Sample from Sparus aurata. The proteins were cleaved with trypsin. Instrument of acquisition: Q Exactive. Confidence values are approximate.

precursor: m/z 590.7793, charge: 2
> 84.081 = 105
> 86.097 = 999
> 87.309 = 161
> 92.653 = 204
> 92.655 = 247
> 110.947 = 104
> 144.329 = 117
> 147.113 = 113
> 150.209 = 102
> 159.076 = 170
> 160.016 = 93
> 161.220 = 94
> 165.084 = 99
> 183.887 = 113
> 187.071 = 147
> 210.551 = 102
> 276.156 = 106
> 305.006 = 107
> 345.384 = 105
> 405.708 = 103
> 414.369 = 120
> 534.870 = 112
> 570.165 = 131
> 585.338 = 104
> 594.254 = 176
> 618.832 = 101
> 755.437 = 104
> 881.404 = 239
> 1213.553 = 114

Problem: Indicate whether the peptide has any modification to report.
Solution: Yes. Modification(s): carbamidomethylation on C8.

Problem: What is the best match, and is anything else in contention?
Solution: DAISTVAC[Carbamidomethyl]SEK (high)

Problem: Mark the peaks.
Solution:
y1: 147.113
y2: 276.156
y5: 594.254
y8: 881.404
b2: 187.071
a2: 159.076
K-NH3 immonium: 84.081
L/I immonium: 86.097